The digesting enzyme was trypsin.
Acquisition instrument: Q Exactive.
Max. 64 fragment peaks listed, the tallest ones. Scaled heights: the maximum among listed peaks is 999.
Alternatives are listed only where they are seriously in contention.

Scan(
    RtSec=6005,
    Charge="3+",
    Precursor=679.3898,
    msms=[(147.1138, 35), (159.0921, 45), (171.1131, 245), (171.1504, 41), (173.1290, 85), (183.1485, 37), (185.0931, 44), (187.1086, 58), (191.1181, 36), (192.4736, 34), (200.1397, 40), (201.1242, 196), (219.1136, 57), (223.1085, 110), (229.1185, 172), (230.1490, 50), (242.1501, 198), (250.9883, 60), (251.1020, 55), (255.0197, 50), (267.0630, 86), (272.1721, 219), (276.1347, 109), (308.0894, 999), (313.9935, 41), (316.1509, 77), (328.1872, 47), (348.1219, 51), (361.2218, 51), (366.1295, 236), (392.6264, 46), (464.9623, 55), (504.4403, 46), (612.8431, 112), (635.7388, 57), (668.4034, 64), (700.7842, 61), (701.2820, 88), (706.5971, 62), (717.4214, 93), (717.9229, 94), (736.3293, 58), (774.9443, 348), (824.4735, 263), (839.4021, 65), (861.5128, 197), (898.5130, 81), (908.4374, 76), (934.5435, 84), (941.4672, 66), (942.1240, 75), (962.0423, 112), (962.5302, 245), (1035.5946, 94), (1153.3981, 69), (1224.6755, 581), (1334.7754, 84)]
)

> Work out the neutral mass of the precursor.
Using (m/z − 1.00728) × 3, the mass is 2035.148 Da.

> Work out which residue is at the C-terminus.
Lysine, K.

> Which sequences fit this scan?
IGAFVN[Deamidated]VLMTKPDLYLLK [good]

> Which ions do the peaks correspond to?
y13^2 774.9443
y14^2 824.4735
b2 171.1131
b3 242.1501
y7 861.5128
y17^2 962.0423
GAF internal 276.1347
y12^2 M+1 717.9229
y12^2 717.4214
y11 1334.7754
N[Deamidated]VL internal 328.1872
y1 147.1138